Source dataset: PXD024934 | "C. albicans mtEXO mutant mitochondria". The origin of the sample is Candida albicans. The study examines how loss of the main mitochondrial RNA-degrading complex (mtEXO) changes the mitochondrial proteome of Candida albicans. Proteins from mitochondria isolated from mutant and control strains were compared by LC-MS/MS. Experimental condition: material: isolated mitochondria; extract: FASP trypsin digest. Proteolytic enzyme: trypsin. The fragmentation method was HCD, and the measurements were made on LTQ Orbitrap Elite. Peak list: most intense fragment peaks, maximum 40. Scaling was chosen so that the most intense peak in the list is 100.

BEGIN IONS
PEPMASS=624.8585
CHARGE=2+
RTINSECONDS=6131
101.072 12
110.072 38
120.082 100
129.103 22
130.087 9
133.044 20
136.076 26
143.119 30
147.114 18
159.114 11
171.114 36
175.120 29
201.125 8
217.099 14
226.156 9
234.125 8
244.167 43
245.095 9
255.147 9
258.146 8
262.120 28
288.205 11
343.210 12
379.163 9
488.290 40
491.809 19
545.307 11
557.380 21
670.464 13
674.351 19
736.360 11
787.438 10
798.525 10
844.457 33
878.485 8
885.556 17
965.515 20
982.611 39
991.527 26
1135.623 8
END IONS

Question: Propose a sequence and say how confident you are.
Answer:
  IGISYQVPFPK, very high, 99%

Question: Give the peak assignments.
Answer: 101.072 (Q immonium) | 120.082 (F immonium) | 129.103 (y1-H2O) | 130.087 (y1-NH3) | 136.076 (Y immonium) | 143.119 (a2) | 147.114 (y1) | 171.114 (b2) | 201.125 (IS internal) | 226.156 (y2-H2O) | 244.167 (y2) | 258.146 (GIS internal) | 379.163 (SYQ internal) | 488.290 (y4) | 878.485 (y7) | 965.515 (y8) | 1135.623 (y10)

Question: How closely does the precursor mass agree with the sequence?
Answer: The calculated value is m/z 624.8530, and the resulting error is +8.8 ppm.